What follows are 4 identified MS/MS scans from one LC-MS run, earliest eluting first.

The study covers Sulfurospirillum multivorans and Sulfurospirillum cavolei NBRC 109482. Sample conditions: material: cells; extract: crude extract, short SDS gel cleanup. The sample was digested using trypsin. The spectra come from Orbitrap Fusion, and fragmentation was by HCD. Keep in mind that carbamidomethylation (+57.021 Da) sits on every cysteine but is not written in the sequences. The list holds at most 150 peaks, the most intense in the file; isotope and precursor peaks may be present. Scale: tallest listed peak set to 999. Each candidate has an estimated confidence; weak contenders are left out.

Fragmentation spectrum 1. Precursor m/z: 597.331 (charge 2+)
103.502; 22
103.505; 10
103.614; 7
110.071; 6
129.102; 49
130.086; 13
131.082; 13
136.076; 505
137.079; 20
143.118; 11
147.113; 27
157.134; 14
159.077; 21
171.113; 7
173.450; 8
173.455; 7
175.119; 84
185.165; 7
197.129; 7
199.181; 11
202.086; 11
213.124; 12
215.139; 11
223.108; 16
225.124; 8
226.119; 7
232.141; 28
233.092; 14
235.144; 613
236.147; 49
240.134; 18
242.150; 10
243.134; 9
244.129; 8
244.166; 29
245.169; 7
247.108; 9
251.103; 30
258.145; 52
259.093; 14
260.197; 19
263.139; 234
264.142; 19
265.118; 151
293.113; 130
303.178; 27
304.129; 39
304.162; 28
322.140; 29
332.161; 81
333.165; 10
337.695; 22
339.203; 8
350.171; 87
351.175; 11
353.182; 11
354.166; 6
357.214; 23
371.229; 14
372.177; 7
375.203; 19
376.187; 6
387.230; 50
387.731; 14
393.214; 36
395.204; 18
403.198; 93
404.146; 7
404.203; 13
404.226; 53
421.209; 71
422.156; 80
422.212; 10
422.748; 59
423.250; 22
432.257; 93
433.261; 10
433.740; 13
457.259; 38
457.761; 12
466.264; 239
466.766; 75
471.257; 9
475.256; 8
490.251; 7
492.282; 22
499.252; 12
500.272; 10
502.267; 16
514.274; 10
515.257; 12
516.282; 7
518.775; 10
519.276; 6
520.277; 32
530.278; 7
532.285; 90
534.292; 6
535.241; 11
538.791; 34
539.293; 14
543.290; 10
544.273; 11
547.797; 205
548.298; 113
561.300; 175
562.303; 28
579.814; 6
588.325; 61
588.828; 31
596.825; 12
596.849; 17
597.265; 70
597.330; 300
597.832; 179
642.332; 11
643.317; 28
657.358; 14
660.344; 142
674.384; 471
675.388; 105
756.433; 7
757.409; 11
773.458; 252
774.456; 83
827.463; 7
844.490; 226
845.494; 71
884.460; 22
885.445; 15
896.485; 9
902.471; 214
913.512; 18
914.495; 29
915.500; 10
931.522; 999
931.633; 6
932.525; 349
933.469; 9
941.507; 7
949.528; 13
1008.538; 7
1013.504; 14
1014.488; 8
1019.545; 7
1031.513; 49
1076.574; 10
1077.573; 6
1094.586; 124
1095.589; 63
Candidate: VYSAVIEKER - 0.99
Monoisotopic mass: 1192.6452 Da; Cleavages seen: 9 of 9; Precursor neutral mass: 1192.647 Da; Order taken from the database: none
Ions assigned: 131.082 is int. SA-CO, 136.076 is imm. Y, 137.079 is imm. Y 13C, 143.118 is int. AV-CO, 159.077 is int. SA, 171.113 is int. AV, 175.119 is y1+, 215.139 is int. IE-CO, 223.108 is int. YS-CO, 225.124 is int. IE-H2O, 233.092 is int. YS-H2O, 235.144 is a2+, 236.147 is a2+ 13C, 240.134 is int. EK-H2O, 243.134 is int. IE, 251.103 is int. YS, 258.145 is int. EK, 263.139 is b2+, 264.142 is b2+ 13C, 304.129 is int. YSA-H2O, 304.162 is y2+, 322.140 is int. YSA, 332.161 is b3-H2O+, 333.165 is b3-H2O+ 13C, 337.695 is y5++, 350.171 is b3+, 351.175 is b3+ 13C, 371.229 is int. IEK, 387.230 is y6++, 387.731 is y6++ 13C, 393.214 is a4+, 403.198 is b4-H2O+, 404.203 is b4-H2O+ 13C, 421.209 is b4+, 422.212 is b4+ 13C, 422.748 is y7++, 423.250 is y7++ 13C, 432.257 is y3+, 433.261 is y3+ 13C, 457.259 is y8-H2O++, 457.761 is y8-H2O++ 13C, 466.264 is y8++, 466.766 is y8++ 13C, 492.282 is a5+, 500.272 is int. IEKE, 502.267 is b5-H2O+, 520.277 is b5+, 538.791 is y9-H2O++, 539.293 is y9-H2O++ 13C, 543.290 is y4-H2O+, 544.273 is y4-NH3+, 547.797 is y9++, 548.298 is y9++ 13C, 561.300 is y4+, 562.303 is y4+ 13C, 588.325 is prec-H2O++, 588.828 is prec-H2O++ 13C, 597.330 is prec++, 597.832 is prec++ 13C, 657.358 is y5-NH3+, 674.384 is y5+, 675.388 is y5+ 13C, 756.433 is y6-NH3+, 773.458 is y6+, 774.456 is y6+ 13C, 827.463 is y7-NH3+, 844.490 is y7+, 845.494 is y7+ 13C, 913.512 is y8-H2O+, 914.495 is y8-NH3+, 915.500 is y8-NH3+ 13C, 931.522 is y8+, 932.525 is y8+ 13C, 1019.545 is b9+, 1076.574 is y9-H2O+, 1077.573 is y9-H2O+ 13C, 1094.586 is y9+, 1095.589 is y9+ 13C
Probable second peptide in the scan: YEELQQTAGR (2+), giving 232.141 is y2+, 293.113 is b2+, 303.178 is y3+, 404.226 is y4+, 422.156 is b3+, 532.285 is y5+, 535.241 is b4+, 660.344 is y6+, 902.471 is y8+, 1031.513 is y9+

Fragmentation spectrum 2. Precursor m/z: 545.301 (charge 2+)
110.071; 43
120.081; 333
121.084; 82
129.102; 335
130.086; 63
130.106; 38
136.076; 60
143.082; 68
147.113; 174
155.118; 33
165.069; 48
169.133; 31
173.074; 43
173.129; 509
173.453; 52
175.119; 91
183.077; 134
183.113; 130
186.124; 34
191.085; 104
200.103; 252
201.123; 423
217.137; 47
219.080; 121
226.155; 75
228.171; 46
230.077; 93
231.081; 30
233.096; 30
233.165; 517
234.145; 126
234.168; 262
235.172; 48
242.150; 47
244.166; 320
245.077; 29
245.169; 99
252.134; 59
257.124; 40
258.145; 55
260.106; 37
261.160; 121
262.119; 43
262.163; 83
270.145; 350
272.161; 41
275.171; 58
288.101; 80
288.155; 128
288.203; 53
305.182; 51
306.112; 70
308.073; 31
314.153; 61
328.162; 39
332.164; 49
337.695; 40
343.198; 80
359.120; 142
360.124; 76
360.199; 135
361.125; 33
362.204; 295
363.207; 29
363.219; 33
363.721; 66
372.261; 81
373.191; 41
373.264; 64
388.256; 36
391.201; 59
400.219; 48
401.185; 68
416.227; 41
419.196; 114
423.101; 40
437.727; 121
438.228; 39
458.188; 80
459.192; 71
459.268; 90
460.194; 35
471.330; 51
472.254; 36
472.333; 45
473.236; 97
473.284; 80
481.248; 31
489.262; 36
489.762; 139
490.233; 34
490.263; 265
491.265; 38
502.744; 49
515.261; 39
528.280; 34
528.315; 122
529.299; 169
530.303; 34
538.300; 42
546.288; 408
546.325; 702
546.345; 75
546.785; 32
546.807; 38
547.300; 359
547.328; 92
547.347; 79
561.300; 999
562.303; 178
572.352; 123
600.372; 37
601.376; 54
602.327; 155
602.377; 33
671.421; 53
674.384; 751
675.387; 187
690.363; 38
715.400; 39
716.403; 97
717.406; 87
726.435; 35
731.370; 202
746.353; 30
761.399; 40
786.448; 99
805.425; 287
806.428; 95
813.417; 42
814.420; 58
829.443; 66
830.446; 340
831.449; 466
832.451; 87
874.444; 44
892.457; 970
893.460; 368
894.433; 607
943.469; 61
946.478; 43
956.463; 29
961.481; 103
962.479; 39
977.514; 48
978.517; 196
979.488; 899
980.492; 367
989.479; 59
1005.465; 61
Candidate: LFNDEVKPK - 0.90
Monoisotopic mass: 1088.5866 Da; Cleavages seen: 7 of 8; Precursor neutral mass: 1088.587 Da; Order taken from the database: L1-F2
Ions assigned: 120.081 is imm. F, 121.084 is imm. F 13C, 129.102 is y1-H2O+, 130.086 is y1-NH3+, 130.106 is y1-H2O+ 13C, 147.113 is y1+, 226.155 is y2-H2O+, 233.165 is a2+, 244.166 is y2+, 245.169 is y2+ 13C, 261.160 is b2+, 372.261 is y3+, 471.330 is y4+, 490.233 is b4+, 600.372 is y5+, 715.400 is y6+, 829.443 is y7+

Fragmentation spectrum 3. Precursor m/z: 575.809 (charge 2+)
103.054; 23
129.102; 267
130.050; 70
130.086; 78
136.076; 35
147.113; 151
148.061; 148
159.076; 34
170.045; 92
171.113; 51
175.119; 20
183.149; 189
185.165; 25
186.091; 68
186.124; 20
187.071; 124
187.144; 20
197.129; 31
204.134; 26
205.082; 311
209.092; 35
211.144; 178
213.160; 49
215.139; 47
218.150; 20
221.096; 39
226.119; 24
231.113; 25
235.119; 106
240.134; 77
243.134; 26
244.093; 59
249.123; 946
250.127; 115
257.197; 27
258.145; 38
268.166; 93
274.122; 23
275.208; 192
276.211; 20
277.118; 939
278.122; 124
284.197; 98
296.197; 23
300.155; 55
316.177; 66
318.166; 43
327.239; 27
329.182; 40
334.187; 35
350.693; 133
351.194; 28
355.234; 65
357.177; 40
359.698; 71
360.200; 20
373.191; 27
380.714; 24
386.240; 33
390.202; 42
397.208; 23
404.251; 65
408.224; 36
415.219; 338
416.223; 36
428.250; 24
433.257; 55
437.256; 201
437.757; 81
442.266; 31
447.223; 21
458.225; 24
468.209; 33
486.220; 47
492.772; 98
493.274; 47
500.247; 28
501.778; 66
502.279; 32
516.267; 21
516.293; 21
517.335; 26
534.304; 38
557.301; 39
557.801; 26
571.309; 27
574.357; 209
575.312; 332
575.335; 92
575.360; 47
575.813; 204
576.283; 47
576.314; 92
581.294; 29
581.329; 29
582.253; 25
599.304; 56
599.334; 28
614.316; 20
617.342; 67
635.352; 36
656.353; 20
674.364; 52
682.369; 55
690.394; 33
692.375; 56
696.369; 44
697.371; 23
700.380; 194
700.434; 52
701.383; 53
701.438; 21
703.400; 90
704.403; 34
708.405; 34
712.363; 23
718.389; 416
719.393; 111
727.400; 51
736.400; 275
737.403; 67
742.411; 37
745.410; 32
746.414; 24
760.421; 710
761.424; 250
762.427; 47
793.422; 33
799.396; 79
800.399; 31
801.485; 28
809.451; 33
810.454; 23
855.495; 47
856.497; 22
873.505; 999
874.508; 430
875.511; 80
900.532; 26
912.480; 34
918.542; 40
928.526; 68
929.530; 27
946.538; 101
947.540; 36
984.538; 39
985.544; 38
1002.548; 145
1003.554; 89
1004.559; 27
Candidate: HPVVTTTPLGE - 0.99
Monoisotopic mass: 1149.6030 Da; Cleavages seen: 9 of 10; Precursor neutral mass: 1149.603 Da; Order taken from the database: H1-P2
Ions assigned: 130.050 is y1-H2O+, 148.061 is y1+, 187.071 is y2-H2O+, 205.082 is y2+, 235.119 is b2+, 268.166 is int. PLG, 296.197 is int. PVV, 300.155 is y3-H2O+, 316.177 is b3-H2O+, 318.166 is y3+, 334.187 is b3+, 359.698 is b7-H2O++, 360.200 is b7-H2O++ 13C, 397.208 is y4-H2O+, 408.224 is b8-H2O++, 415.219 is y4+, 416.223 is y4+ 13C, 433.257 is b4+, 516.267 is y5+, 516.293 is b5-H2O+, 534.304 is b5+, 575.813 is prec++, 576.314 is prec++ 13C, 599.304 is y6-H2O+, 617.342 is b6-H2O+, 635.352 is b6+, 708.405 is a7+, 718.389 is b7-H2O+, 719.393 is b7-H2O+ 13C, 736.400 is b7+, 737.403 is b7+ 13C, 918.542 is a9+, 928.526 is b9-H2O+, 929.530 is b9-H2O+ 13C, 946.538 is b9+, 947.540 is b9+ 13C
Probable second peptide in the scan: FELGEGLEKK (2+), giving 147.113 is y1+, 275.208 is y2+, 277.118 is b2+, 390.202 is b3+, 404.251 is y3+, 447.223 is b4+, 517.335 is y4+, 574.357 is y5+, 703.400 is y6+, 760.421 is y7+, 873.505 is y8+, 1002.548 is y9+

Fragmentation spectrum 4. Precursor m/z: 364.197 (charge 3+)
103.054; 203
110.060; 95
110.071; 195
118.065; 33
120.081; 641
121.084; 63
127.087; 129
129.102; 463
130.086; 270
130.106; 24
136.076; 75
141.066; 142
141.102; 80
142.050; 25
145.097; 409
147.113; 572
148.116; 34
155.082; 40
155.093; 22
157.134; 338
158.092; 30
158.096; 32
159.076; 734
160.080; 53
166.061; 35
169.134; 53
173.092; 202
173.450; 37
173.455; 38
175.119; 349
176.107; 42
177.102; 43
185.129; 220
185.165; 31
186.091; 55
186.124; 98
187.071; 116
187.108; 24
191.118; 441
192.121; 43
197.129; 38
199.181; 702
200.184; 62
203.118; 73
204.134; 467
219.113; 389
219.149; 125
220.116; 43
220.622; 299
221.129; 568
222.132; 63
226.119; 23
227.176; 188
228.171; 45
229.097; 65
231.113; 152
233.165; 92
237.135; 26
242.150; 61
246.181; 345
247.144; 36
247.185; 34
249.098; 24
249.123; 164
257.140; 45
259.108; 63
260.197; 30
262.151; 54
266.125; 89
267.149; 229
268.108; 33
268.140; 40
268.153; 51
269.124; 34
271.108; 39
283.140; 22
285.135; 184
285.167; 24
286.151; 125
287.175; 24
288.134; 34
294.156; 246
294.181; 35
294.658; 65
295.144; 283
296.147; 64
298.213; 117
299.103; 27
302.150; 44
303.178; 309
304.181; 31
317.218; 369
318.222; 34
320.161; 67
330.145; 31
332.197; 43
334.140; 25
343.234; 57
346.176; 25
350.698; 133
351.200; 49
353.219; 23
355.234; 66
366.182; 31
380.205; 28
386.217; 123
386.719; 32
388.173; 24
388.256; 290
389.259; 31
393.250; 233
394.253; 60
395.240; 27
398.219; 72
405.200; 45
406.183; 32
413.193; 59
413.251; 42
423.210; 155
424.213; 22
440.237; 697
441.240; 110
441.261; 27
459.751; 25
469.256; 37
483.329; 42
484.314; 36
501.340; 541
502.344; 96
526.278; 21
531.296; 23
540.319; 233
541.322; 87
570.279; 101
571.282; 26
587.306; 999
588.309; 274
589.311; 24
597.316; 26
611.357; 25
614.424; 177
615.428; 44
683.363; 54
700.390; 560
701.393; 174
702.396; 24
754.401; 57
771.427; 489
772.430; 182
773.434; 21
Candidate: ATFALFHQR - 0.99
Monoisotopic mass: 1089.5720 Da; Cleavages seen: 7 of 8; Precursor neutral mass: 1089.569 Da; Order taken from the database: A1-T2
Ions assigned: 110.071 is imm. H, 120.081 is imm. F, 121.084 is imm. F 13C, 145.097 is a2+, 155.082 is b2-H2O+, 158.092 is y1-NH3+, 173.092 is b2+, 175.119 is y1+, 220.622 is y3++, 285.167 is y2-H2O+, 286.151 is y2-NH3+, 294.156 is y4++, 294.658 is y4++ 13C, 302.150 is b3-H2O+, 303.178 is y2+, 304.181 is y2+ 13C, 320.161 is b3+, 332.197 is int. FAL, 350.698 is y5++, 351.200 is y5++ 13C, 386.217 is y6++, 386.719 is y6++ 13C, 398.219 is int. LFH, 413.193 is int. FHQ, 423.210 is y3-NH3+, 424.213 is y3-NH3+ 13C, 440.237 is y3+, 441.240 is y3+ 13C, 459.751 is y7++, 469.256 is int. ALFH, 526.278 is int. LFHQ, 570.279 is y4-NH3+, 571.282 is y4-NH3+ 13C, 587.306 is y4+, 588.309 is y4+ 13C, 589.311 is y4+ 13C2, 683.363 is y5-NH3+, 700.390 is y5+, 701.393 is y5+ 13C, 702.396 is y5+ 13C2, 754.401 is y6-NH3+, 771.427 is y6+, 772.430 is y6+ 13C, 773.434 is y6+ 13C2